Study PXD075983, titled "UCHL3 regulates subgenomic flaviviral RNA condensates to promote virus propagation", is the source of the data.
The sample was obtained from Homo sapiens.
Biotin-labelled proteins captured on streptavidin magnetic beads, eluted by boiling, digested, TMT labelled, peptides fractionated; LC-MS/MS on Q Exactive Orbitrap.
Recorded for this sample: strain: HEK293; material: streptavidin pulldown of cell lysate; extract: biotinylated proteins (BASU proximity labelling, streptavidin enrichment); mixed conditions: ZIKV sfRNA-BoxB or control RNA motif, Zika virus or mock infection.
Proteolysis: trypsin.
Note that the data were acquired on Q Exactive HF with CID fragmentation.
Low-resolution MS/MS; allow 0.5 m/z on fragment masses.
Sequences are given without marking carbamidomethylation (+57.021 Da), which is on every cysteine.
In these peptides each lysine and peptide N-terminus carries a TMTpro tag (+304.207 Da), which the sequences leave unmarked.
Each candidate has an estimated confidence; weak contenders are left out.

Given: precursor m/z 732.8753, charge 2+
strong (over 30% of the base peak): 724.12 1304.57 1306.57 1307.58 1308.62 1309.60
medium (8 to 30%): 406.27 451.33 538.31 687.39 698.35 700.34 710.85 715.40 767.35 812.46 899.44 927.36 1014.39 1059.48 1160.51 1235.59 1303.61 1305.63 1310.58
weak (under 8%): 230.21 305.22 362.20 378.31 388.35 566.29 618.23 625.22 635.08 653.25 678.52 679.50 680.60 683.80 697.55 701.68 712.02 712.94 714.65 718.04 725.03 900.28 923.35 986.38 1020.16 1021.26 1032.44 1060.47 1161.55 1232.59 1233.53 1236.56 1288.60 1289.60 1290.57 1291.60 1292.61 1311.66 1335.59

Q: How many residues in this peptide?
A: Number of residues: 7.

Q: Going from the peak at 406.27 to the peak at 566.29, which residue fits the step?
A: The spacing of 160.02 matches cysteine (C) with carbamidomethylation, whose residue mass is 160.03.

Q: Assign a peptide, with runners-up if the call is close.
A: TCSNCSK (near certain)

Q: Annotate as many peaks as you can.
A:
  378.31 a1+
  406.27 b1+
  451.33 y1+
  538.31 y2+ or a2+
  566.29 b2+
  625.22 a3+
  653.25 b3+
  698.35 y3+
  724.12 parent-H2O++
  767.35 b4+
  812.46 y4+
  899.44 y5+
  900.28 y5+ isotope
  927.36 b5+
  986.38 a6+
  1014.39 b6+
  1059.48 y6+
  1060.47 y6+ isotope

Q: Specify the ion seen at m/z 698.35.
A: m/z 698.35, ion y3+, the last 3 residues (CSK), charge 1+.